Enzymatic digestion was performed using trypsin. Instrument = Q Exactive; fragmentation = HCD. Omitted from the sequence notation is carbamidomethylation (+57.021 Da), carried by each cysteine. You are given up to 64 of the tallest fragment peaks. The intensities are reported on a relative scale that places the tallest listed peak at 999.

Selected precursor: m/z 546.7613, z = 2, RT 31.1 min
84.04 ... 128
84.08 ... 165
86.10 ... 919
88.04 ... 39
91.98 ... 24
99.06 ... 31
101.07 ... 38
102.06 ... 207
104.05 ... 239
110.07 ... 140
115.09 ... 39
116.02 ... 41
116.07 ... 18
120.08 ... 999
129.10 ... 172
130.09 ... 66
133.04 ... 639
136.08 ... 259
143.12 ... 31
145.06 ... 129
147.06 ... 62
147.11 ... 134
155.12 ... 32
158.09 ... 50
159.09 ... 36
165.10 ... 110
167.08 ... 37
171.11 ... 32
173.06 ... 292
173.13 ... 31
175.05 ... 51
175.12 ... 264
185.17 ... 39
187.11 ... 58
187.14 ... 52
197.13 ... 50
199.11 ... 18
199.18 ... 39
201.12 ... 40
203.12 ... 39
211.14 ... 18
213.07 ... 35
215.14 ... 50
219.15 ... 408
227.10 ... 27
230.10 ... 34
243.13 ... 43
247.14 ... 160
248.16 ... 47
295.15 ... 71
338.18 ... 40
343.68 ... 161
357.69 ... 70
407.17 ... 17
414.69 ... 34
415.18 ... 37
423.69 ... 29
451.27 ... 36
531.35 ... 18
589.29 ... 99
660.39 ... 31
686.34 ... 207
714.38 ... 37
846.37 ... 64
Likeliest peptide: VFCPPWMR
ID confidence: fairly confident
PTMs: only the fixed ones
Calculated monoisotopic mass: 1091.5045 Da
Share of listed intensity explained: 46%
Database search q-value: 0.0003
Measured neutral mass: 1091.508 Da
Peak labels:
immonium M 104.05
immonium F 120.08
immonium C(cam) 133.04
y1-NH3+ 158.09
immonium W 159.09
y1+ 175.12
a2+ 219.15
b2+ 247.14
y4++ 295.15
y5++ 343.68
b3+ 407.17
y6++ 423.69
y4+ 589.29
y5+ 686.34
y6+ 846.37